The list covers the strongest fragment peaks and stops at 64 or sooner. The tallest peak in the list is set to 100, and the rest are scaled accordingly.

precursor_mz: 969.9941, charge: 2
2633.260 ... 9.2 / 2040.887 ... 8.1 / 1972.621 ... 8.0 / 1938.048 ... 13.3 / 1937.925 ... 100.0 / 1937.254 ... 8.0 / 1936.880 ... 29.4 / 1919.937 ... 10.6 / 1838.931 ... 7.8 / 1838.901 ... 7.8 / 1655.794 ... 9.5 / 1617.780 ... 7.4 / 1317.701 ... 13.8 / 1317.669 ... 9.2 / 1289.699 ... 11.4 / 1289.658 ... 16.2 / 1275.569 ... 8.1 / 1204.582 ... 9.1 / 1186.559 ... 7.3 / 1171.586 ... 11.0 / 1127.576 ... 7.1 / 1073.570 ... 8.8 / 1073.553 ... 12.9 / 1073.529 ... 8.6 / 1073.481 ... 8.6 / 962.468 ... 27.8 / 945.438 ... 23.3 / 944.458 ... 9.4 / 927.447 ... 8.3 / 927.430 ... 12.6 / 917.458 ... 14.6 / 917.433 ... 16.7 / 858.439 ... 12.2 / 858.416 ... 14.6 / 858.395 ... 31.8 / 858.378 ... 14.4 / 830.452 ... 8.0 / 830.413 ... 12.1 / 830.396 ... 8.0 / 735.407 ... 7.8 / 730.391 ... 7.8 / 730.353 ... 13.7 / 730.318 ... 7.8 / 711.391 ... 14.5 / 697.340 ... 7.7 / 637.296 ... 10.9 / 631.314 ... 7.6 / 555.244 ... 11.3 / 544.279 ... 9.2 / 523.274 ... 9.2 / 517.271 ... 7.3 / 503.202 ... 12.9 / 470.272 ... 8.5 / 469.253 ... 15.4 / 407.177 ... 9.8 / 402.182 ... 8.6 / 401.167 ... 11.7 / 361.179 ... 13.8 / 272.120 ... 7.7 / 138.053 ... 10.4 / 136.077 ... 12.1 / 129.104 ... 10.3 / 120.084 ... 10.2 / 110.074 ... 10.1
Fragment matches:
ion	m/z
y8	735.407
b7	730.353
b8	858.416
b9	945.438
b10	1073.529
b11	1204.582
b12	1317.669
b16	1617.780
b5-NH3	555.244
b9-H2O	927.430
b11-H2O	1186.559
a8	830.413
a9	917.458
a12	1289.658
Imm-F	120.084
Potential peptides: {"RAQSESAQSKMLSGVGGFV": "90%"}
PTMs: none
Molecular formula: C81H135N25O28S
Mass error: +5.5 ppm
Matched intensity: 22%
Bonds covered: 7 of 18
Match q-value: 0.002
Organism: Homo sapiens
Observed mass: 1937.974 Da

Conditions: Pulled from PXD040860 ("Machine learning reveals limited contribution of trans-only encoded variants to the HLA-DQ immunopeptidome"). Origin (species): Homo sapiens. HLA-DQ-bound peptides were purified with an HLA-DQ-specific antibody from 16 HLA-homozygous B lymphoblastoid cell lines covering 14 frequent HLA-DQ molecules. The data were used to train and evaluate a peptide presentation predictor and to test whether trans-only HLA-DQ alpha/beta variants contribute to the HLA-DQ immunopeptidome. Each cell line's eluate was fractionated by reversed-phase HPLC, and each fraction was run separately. Experimental condition: run type: fraction series; strain: IHW09013; material: HLA-homozygous B lymphoblastoid cells; medium: RPMI with 15% fetal bovine serum and sodium pyruvate; extract: HLA-DQ-bound peptides (SPVL3 antibody affinity eluate); fraction: RP-HPLC fraction 22. These peptides were analyzed without prior protease digestion. The measurements were made on TripleTOF 5600.